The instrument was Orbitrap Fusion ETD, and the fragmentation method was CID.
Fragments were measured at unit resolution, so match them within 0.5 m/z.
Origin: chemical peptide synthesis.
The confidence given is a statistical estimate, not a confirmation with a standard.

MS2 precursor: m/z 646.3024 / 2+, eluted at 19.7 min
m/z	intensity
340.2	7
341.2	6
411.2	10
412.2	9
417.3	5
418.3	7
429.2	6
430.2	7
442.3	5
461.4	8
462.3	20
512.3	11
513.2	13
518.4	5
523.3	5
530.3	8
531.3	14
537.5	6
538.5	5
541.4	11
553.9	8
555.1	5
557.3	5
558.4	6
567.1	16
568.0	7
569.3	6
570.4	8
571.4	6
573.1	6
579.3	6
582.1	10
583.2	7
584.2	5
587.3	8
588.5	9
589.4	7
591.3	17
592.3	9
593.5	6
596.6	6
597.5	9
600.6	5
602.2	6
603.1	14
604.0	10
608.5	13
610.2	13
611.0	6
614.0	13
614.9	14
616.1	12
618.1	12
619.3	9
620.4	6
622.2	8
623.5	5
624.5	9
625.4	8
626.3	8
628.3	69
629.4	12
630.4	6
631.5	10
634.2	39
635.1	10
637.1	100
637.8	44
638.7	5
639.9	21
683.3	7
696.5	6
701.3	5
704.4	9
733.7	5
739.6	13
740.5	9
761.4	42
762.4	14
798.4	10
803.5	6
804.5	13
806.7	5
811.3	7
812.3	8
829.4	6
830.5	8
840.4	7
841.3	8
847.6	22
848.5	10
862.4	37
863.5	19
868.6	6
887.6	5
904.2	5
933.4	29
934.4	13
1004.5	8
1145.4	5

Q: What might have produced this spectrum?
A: GTEAATGLEGEEK
Probability: 99%

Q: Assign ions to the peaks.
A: 637.1 precursor-H2O++, 761.4 y7, 862.4 y8, 933.4 y9, 462.3 y4, 863.5 y8 isotope, 591.3 y5, 762.4 y7 isotope, 531.3 b6, 513.2 b6-H2O, 934.4 y9 isotope, 704.4 y6, 1004.5 y10, 830.5 b9, 683.3 b8-H2O, 430.2 b5, 1145.4 b12, 701.3 b8

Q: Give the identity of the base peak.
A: Ion: precursor-H2O++. m/z: 637.1. Corresponds to the whole peptide after loss of water.